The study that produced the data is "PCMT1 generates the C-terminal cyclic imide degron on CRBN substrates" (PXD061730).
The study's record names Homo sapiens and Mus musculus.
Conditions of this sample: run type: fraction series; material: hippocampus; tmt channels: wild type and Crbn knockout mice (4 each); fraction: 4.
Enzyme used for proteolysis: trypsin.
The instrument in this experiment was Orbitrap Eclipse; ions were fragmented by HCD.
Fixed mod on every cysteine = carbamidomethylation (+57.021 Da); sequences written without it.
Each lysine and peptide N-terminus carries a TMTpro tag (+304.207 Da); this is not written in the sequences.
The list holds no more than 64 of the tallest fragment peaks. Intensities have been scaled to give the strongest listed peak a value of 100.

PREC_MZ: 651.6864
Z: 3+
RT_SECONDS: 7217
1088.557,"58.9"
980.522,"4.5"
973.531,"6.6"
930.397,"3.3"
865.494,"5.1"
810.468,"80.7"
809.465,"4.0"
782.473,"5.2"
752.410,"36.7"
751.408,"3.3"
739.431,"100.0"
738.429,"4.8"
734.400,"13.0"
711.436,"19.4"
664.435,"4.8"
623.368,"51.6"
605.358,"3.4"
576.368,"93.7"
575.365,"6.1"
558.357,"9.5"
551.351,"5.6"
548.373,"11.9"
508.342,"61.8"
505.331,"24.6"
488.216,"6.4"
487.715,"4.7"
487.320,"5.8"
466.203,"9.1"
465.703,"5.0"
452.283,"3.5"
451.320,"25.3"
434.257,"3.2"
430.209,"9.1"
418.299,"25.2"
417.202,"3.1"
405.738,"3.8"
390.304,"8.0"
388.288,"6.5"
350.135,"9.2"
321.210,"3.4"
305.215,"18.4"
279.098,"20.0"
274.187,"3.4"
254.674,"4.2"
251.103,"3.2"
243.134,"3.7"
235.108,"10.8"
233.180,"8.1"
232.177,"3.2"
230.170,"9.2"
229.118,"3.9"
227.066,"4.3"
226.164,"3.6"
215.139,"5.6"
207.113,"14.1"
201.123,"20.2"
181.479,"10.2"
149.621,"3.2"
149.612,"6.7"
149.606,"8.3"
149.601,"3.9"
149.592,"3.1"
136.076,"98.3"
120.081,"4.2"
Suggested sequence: LSAYAYDIEDGK
Confidence: almost certain
Modified residues: only the fixed ones
Molecular formula: C76[13C]14H139N15[15N]4O28
Calculated monoisotopic mass: 1952.0388 Da
Error: -0.7 ppm
Matched intensity: 85%
Residues whose order the peaks leave open: none
Ion assignments: 136.076 is imm(Y); 201.123 is internal DI-CO; 207.113 is internal AY-CO; 215.139 is internal IE-CO; 226.164 is y(1)++; 229.118 is internal DI; 235.108 is internal AY; 243.134 is internal IE; 251.103 is internal YD-CO; 254.674 is y(2)++; 279.098 is internal YD; 305.215 is intact tag; 350.135 is internal AYD; 390.304 is a(1); 418.299 is b(1); 451.320 is y(1); 487.320 is b(2)-H2O; 505.331 is b(2); 508.342 is y(2); 548.373 is a(3); 558.357 is b(3)-H2O; 576.368 is b(3); 605.358 is y(3)-H2O; 623.368 is y(3); 711.436 is a(4); 734.400 is y(4)-H2O; 739.431 is b(4); 752.410 is y(4); 782.473 is a(5); 810.468 is b(5); 865.494 is y(5); 973.531 is b(6); 980.522 is y(6); 1088.557 is b(7)